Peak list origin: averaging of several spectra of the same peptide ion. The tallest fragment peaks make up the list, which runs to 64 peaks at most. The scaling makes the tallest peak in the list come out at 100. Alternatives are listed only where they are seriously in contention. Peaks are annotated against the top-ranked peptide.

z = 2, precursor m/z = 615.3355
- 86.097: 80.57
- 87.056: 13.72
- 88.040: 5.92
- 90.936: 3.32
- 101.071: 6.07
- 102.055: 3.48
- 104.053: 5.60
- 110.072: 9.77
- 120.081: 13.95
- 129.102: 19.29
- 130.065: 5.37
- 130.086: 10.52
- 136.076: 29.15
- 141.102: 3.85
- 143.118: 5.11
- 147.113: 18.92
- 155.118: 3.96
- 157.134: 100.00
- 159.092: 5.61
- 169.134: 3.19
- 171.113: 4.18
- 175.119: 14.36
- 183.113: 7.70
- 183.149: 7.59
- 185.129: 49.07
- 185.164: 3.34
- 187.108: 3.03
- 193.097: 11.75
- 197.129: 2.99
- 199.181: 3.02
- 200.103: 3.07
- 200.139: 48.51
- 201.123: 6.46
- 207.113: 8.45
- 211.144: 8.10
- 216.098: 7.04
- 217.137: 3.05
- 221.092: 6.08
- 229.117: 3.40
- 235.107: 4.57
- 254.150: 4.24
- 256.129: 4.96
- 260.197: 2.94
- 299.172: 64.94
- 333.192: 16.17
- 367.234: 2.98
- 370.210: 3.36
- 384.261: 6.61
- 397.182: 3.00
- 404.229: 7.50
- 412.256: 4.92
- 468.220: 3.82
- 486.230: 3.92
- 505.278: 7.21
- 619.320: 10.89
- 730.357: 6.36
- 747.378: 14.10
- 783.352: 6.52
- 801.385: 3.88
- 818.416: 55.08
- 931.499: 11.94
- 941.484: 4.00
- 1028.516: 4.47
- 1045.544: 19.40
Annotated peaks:
86.097,imm L/I
87.056,imm N
101.071,imm Q
129.102,y1-H2O
130.086,y1-NH3
147.113,y1
157.134,a2
159.092,imm W
185.129,b2
200.103,int(AQ)
216.098,int(NT)
299.172,b3
333.192,y2
384.261,a4
404.229,y3
412.256,b4
505.278,y4
619.320,y5
730.357,y6-NH3
747.378,y6
801.385,y7-NH3
818.416,y7
931.499,y8
1028.516,y9-NH3
1045.544,y9
Proposed sequence: AINIAQNTAWK
Probability correct: 99%
PTMs: none
Molecular formula: C55H88N16O16
Theoretical neutral mass: 1228.6564 Da
Explained intensity: 66%
Bonds covered: 9 of 10
Residues the ladder does not order: A1-I2

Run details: Source organism: Escherichia coli. For these spectra the fragmentation method was HCD.